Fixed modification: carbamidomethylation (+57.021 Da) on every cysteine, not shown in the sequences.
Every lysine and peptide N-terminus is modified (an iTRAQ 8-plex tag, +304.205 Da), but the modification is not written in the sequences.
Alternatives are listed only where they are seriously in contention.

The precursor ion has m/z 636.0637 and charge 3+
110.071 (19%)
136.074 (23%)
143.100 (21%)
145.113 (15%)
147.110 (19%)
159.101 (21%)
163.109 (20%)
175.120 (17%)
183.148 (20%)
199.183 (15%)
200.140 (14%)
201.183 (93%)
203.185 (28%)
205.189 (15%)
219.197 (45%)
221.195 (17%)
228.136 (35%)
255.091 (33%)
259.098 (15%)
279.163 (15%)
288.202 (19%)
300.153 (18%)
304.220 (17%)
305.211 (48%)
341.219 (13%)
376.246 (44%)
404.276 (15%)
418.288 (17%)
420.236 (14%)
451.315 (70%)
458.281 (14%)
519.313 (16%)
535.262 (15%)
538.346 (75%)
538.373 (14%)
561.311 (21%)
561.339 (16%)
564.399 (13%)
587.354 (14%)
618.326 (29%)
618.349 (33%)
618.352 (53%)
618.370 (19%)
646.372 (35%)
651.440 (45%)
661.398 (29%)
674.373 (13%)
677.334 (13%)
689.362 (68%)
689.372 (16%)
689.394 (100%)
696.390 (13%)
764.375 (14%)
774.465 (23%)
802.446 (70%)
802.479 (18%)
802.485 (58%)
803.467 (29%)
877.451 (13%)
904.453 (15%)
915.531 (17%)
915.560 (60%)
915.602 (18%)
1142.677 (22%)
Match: AGQGALLLNILSK
ID confidence: secure, 99%
Intensity explained: 33%; Bond coverage: 10 of 12; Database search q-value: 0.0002; Residues the ladder does not order: G2-Q3, L8-N9
Annotated peaks: b5 689.394 | y2 538.346 | y1 451.315 | b7 915.560 | b4 618.352 | intact tag 305.211 | y3 651.440 | b1 376.246 | a5 661.398 | b9 1142.677 | b6 802.479 | b3 561.339 | internal LLN 341.219

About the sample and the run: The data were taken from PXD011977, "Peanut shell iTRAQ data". Species of origin: Arachis hypogaea. Sample details: run type: fraction series; material: shell; extract: high-pH reversed-phase peptide fraction; itraq channels: mixed treatment conditions. Cleavage enzyme: trypsin. Measurements were performed with TripleTOF 5600 as the instrument.